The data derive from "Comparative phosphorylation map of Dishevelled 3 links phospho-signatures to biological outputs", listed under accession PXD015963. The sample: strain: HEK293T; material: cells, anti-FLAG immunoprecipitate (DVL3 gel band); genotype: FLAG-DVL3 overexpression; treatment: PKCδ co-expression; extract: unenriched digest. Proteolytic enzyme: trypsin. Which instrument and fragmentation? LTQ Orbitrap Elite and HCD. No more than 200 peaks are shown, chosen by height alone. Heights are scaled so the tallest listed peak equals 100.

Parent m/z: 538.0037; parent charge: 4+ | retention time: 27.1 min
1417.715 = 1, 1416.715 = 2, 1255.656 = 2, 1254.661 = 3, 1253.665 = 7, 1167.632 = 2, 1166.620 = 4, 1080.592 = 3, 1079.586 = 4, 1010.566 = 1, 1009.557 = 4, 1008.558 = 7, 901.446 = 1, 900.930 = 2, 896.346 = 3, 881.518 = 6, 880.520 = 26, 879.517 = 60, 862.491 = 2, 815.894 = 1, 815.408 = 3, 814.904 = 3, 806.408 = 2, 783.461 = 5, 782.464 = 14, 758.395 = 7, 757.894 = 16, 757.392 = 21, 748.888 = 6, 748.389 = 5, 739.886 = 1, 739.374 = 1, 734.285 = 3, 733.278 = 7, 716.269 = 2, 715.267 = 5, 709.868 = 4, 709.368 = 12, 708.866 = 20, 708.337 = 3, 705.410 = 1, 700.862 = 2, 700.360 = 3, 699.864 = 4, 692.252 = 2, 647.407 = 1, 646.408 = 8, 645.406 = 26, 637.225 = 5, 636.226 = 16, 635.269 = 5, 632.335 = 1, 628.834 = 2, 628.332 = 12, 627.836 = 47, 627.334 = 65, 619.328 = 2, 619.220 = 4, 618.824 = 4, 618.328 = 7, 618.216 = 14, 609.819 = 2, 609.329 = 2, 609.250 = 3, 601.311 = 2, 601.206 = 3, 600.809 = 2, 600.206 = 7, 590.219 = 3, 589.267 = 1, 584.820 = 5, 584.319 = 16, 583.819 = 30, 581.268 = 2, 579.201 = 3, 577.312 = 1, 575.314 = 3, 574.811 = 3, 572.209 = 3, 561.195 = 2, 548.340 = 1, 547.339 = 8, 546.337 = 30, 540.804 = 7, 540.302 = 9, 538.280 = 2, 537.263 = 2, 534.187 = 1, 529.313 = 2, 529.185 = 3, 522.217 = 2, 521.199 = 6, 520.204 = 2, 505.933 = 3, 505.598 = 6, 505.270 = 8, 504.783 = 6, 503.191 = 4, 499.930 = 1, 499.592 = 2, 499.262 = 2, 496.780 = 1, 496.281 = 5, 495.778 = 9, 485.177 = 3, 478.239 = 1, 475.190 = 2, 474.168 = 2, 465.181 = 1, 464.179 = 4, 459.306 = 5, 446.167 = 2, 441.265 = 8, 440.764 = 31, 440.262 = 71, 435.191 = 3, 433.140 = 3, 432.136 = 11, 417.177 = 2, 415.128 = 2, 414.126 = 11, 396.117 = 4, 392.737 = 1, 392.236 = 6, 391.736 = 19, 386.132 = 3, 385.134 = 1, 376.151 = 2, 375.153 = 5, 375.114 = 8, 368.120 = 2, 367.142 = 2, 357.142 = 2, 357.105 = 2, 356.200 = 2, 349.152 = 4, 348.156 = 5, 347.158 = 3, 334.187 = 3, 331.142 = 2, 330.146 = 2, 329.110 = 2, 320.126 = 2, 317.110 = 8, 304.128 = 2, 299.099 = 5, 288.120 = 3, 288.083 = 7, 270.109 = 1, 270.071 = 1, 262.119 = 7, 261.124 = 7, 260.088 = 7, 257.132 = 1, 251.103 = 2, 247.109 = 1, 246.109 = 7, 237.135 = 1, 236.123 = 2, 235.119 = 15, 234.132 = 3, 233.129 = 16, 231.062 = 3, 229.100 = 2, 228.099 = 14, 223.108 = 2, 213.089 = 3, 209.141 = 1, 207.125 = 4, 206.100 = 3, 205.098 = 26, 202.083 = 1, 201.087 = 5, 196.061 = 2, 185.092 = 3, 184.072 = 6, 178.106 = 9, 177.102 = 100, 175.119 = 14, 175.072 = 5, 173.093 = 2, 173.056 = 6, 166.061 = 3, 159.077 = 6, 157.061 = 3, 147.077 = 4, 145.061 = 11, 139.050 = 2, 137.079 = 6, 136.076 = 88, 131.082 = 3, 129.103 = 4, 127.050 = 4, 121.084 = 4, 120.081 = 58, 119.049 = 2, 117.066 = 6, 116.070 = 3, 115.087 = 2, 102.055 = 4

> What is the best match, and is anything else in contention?
GFGSGDDPYSSAEPHVSGVKR
Assignment confidence: 0.99
Other possibilities: -

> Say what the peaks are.
175.119 y1 | 459.306 y4 | 546.337 y5 | 645.406 y6 | 782.464 y7 | 391.736 y7 2+ | 879.517 y8 | 440.262 y8 2+ | 1008.558 y9 | 504.783 y9 2+ | 540.302 y10 2+ | 1166.620 y11 | 583.819 y11 2+ | 1253.665 y12 | 627.334 y12 2+ | 1416.715 y13 | 708.866 y13 2+ | 757.392 y14 2+ | 814.904 y15 2+ | 900.930 y17 2+ | 205.098 b2 | 262.119 b3 | 349.152 b4 | 521.199 b6 | 636.226 b7 | 733.278 b8 | 896.346 b9 | 529.313 y5-NH3 | 862.491 y8-NH3 | 495.778 y9-H2O 2+ | 574.811 y11-H2O 2+ | 618.328 y12-H2O 2+ | 699.864 y13-H2O 2+ | 748.389 y14-H2O 2+ | 331.142 b4-H2O | 503.191 b6-H2O | 618.216 b7-H2O | 715.267 b8-H2O | 177.102 a2 | 117.066 internal GS-CO | 127.050 internal GS-H2O | 131.082 internal SA-CO | 145.061 internal GS | 147.077 internal SS-CO | 157.061 internal SS-H2O | 159.077 internal SA | 173.056 internal GD | 173.093 internal AE-CO | 175.072 internal SS | 184.072 internal GSG-H2O | 185.092 internal DP-CO | 201.087 internal AE | 202.083 internal GSG | 207.125 internal PH-CO | 209.141 internal HV-CO | 213.089 internal DP | 223.108 internal YS-CO | 228.099 internal SSA-H2O | 231.062 internal DD | 233.129 internal PY-CO | 235.119 internal PH | 237.135 internal HV | 246.109 internal SSA | 251.103 internal YS | 260.088 internal SGD | 261.124 internal PY | 270.109 internal SAE-H2O | 288.083 internal GDD | 288.120 internal SAE | 317.110 internal GSGD | 330.146 internal PYS-H2O | 334.187 internal PHV | 348.156 internal PYS | 375.114 internal SGDD | 375.153 internal SSAE | 376.151 internal DPY | 385.134 internal GDDP | 435.191 internal PYSS | 478.239 internal PHVSG | 577.312 internal PHVSGV | 635.269 internal PYSSAE | 102.055 immonium E | 120.081 immonium F | 136.076 immonium Y | 121.084 immonium F isotope | 137.079 immonium Y isotope | 178.106 a2 isotope | 206.100 b2 isotope | 229.100 internal SSA-H2O isotope | 234.132 internal PY-CO isotope | 236.123 internal PH isotope | 392.236 y7 2+ isotope | 392.737 y7 2+ 2nd isotope | 440.764 y8 2+ isotope | 441.265 y8 2+ 2nd isotope | 496.281 y9-H2O 2+ isotope | 496.780 y9-H2O 2+ 2nd isotope | 540.804 y10 2+ isotope | 547.339 y5 isotope | 548.340 y5 2nd isotope | 575.314 y11-H2O 2+ isotope | 584.319 y11 2+ isotope | 584.820 y11 2+ 2nd isotope | 618.824 y12-H2O 2+ isotope | 619.220 b7-H2O isotope | 619.328 y12-H2O 2+ 2nd isotope | 627.836 y12 2+ isotope | 628.332 y12 2+ 2nd isotope | 628.834 y12 2+ 3rd isotope | 637.225 b7 isotope | 646.408 y6 isotope | 647.407 y6 2nd isotope | 700.360 y13-H2O 2+ isotope | 700.862 y13-H2O 2+ 2nd isotope | 709.368 y13 2+ isotope | 709.868 y13 2+ 2nd isotope | 716.269 b8-H2O isotope | 734.285 b8 isotope | 748.888 y14-H2O 2+ isotope | 757.894 y14 2+ isotope | 758.395 y14 2+ 2nd isotope | 783.461 y7 isotope | 815.408 y15 2+ isotope | 880.520 y8 isotope | 881.518 y8 2nd isotope | 1009.557 y9 isotope | 1010.566 y9 2nd isotope | 1167.632 y11 isotope | 1254.661 y12 isotope | 1255.656 y12 2nd isotope | 1417.715 y13 isotope